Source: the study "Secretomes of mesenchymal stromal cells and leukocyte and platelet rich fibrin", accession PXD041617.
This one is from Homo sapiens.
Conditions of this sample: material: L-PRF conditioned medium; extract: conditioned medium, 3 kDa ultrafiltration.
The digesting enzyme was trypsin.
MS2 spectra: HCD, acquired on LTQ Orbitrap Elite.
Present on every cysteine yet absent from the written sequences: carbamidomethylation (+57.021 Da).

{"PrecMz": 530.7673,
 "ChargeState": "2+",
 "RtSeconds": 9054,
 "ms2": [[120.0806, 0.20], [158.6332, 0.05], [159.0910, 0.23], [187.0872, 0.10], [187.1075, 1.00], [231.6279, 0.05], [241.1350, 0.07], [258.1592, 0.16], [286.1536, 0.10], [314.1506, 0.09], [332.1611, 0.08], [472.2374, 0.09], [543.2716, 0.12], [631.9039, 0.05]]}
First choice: WVWAPSFPA
Certainty: very strong
Monoisotopic mass: 1059.5178 Da; Mass error: +2.1 ppm; Backbone bonds with an ion: 4 of 8; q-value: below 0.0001; Protein: Megakaryocyte and platelet inhibitory receptor G6b (MPIG6B, O95866); Protein positions: 44-52; Protein's organism: Homo sapiens; Precursor neutral mass: 1059.520 Da; Specificity: one end was not made by the enzyme
Matched peaks:
| m/z | ion |
|---|---|
| 187.1075 | y2 |
| 159.0910 | imm(W) |
| 120.0806 | imm(F) |
| 258.1592 | a2 |
| 543.2716 | b4 |
| 286.1536 | b2 |
| 472.2374 | b3 |
| 314.1506 | internal PSF-H2O |
| 332.1611 | internal PSF |